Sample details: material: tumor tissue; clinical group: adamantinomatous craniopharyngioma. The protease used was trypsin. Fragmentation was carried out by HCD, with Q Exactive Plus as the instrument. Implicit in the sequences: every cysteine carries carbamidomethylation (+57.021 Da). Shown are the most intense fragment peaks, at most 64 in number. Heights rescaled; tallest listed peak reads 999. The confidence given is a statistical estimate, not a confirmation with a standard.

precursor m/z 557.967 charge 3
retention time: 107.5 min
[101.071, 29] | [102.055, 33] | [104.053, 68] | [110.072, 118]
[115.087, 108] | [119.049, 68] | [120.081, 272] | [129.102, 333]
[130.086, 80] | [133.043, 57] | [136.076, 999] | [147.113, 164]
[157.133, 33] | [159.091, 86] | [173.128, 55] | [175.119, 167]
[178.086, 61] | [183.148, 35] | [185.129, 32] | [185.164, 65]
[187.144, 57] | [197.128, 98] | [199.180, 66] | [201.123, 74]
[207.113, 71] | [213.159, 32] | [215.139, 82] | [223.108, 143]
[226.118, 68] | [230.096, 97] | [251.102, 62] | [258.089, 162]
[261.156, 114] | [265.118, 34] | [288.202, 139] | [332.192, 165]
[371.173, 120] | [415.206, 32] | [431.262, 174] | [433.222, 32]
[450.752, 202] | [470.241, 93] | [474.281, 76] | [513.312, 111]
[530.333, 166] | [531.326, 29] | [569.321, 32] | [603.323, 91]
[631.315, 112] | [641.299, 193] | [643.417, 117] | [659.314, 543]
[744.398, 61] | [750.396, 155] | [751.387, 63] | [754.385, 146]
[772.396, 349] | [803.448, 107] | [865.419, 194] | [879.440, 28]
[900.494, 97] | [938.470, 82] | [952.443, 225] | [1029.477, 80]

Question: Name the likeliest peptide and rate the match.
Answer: EFRPEIPCIVVANK
Match confidence: almost certain, 99%
Competing matches: none close

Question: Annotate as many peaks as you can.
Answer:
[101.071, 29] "unassigned" | [102.055, 33] "a1" | [104.053, 68] "unassigned" | [110.072, 118] "unassigned"
[115.087, 108] "unassigned" | [119.049, 68] "unassigned" | [120.081, 272] "imm. F" | [129.102, 333] "y1-18"
[130.086, 80] "y1-17" | [133.043, 57] "imm. C(cam)" | [136.076, 999] "unassigned" | [147.113, 164] "y1"
[157.133, 33] "unassigned" | [159.091, 86] "unassigned" | [173.128, 55] "unassigned" | [175.119, 167] "unassigned"
[178.086, 61] "unassigned" | [183.148, 35] "unassigned" | [185.129, 32] "unassigned" | [185.164, 65] "unassigned"
[187.144, 57] "unassigned" | [197.128, 98] "unassigned" | [199.180, 66] "unassigned" | [201.123, 74] "unassigned"
[207.113, 71] "unassigned" | [213.159, 32] "unassigned" | [215.139, 82] "unassigned" | [223.108, 143] "unassigned"
[226.118, 68] "unassigned" | [230.096, 97] "unassigned" | [251.102, 62] "unassigned" | [258.089, 162] "unassigned"
[261.156, 114] "y2" | [265.118, 34] "unassigned" | [288.202, 139] "unassigned" | [332.192, 165] "y3"
[371.173, 120] "int IPC" | [415.206, 32] "b3-18" | [431.262, 174] "y4" | [433.222, 32] "b3"
[450.752, 202] "y8^2" | [470.241, 93] "int PCIV" | [474.281, 76] "unassigned" | [513.312, 111] "y5-17"
[530.333, 166] "y5" | [531.326, 29] "unassigned" | [569.321, 32] "unassigned" | [603.323, 91] "unassigned"
[631.315, 112] "a5" | [641.299, 193] "b5-18" | [643.417, 117] "y6" | [659.314, 543] "b5"
[744.398, 61] "a6" | [750.396, 155] "unassigned" | [751.387, 63] "unassigned" | [754.385, 146] "b6-18"
[772.396, 349] "b6" | [803.448, 107] "y7" | [865.419, 194] "unassigned" | [879.440, 28] "unassigned"
[900.494, 97] "y8" | [938.470, 82] "unassigned" | [952.443, 225] "unassigned" | [1029.477, 80] "b8"